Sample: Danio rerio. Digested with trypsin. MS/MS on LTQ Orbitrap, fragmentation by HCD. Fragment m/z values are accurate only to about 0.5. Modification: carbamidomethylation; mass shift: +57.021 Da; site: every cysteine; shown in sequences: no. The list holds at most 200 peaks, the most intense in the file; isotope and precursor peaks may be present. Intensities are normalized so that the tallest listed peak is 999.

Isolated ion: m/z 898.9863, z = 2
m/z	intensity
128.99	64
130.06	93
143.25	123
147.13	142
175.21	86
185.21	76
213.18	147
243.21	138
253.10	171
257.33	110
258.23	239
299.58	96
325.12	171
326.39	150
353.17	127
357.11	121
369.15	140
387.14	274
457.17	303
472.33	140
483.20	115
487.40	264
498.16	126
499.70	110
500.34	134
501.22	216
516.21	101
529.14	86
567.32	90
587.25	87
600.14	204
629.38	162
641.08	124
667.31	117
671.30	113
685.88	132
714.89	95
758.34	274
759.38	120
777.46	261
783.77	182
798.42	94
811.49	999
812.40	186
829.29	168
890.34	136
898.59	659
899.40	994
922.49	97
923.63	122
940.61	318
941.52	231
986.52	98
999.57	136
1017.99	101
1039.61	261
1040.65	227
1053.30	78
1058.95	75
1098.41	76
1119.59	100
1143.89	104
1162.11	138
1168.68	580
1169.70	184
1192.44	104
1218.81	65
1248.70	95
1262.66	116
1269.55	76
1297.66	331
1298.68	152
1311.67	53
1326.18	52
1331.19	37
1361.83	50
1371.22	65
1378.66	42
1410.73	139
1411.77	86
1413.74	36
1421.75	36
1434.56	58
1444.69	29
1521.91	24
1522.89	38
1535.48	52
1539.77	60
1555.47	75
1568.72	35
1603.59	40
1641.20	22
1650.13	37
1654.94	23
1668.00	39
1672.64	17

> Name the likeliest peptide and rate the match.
{"SGIELEEVEPVQINLK": 0.99}

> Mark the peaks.
  130.06 y1-NH3
  147.13 y1
  243.21 y2-NH3
  258.23 b3
  369.15 b4-H2O
  387.14 b4
  472.33 a5
  487.40 y4
  500.34 b5
  629.38 b6
  758.34 b7
  759.38 b7 isotope
  811.49 y7
  812.40 y7 isotope
  940.61 y8
  941.52 y8 isotope
  986.52 b9
  1039.61 y9
  1168.68 y10
  1169.70 y10 isotope
  1297.66 y11
  1298.68 y11 isotope
  1410.73 y12
  1411.77 y12 isotope
  1521.91 y13-H2O
  1522.89 y13-NH3
  1539.77 y13

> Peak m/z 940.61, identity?
That's y8 at m/z 940.61, in other words the last 8 residues (EPVQINLK), charge 1+.

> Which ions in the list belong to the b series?
b3, b4, b5, b6, b7 and b9.